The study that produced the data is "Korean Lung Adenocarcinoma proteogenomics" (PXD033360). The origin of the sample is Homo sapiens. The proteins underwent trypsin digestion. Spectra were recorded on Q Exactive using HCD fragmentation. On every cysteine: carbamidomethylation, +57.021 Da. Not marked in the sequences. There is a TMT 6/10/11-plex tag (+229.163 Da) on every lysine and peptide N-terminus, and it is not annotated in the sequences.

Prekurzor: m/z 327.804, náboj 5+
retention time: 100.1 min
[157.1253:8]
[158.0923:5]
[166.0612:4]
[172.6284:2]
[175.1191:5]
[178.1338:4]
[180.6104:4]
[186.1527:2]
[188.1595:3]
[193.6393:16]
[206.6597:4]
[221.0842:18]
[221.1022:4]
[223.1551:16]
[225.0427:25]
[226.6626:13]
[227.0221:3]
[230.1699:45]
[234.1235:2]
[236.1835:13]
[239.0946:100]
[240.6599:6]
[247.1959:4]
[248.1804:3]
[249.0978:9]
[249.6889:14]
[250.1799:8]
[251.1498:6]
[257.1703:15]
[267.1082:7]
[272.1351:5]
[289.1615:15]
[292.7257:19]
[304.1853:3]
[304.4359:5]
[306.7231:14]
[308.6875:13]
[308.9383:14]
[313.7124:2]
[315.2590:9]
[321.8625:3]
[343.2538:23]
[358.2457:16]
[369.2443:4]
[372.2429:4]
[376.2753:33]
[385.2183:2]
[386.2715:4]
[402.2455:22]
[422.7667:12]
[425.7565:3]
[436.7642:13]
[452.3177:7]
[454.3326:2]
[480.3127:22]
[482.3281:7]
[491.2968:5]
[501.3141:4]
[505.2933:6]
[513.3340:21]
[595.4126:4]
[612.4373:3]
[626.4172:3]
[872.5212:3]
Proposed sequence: RILMEHIHK, probability 99%
Mods: only the fixed ones | Formula: C68[13C]8H129N19[15N]2O16S | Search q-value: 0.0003 | Protein's organism: Homo sapiens | Observed mass: 1633.984 Da
Peak labels: b1++ 193.64; tag ion 230.17; b2++ 250.18; y2++ 257.17; b3++ 306.72; y3++ 313.71; b4++ 372.24; y1 376.28; b1 386.27; b5++ 436.76; b2-NH3 482.33; b6++ 505.29; y2 513.33; b3-NH3 595.41; b3 612.44; y3 626.42; b5 872.52